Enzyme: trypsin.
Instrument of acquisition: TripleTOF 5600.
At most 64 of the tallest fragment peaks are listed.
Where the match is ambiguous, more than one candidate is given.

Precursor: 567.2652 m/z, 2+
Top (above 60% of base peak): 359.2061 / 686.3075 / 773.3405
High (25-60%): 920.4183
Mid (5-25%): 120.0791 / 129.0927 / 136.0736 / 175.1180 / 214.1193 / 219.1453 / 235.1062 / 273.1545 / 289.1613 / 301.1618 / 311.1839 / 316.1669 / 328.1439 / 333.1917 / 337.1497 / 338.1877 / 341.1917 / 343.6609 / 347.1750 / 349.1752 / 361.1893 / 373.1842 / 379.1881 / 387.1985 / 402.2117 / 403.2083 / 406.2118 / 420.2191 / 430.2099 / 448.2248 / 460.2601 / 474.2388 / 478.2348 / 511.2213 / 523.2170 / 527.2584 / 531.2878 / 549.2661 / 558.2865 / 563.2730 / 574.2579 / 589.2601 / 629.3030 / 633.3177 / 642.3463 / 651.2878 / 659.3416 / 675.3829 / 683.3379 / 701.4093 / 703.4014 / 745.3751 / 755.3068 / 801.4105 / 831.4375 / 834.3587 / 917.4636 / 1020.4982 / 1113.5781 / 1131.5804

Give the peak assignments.
175.1180: y1
359.2061: y3
474.2388: y4
589.2601: y5
686.3075: y6
343.6609: y6^2+
773.3405: y7
920.4183: y8
214.1193: b3
361.1893: b4
448.2248: b5
341.1917: y3-H2O
430.2099: b5-H2O
527.2584: b6-H2O
333.1917: a4
120.0791: immonium F

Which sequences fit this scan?
GGVFSPDDPSR
Confidence: 0.99

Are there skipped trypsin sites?
Count: 0.

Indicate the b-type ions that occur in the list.
b3, b4 and b5.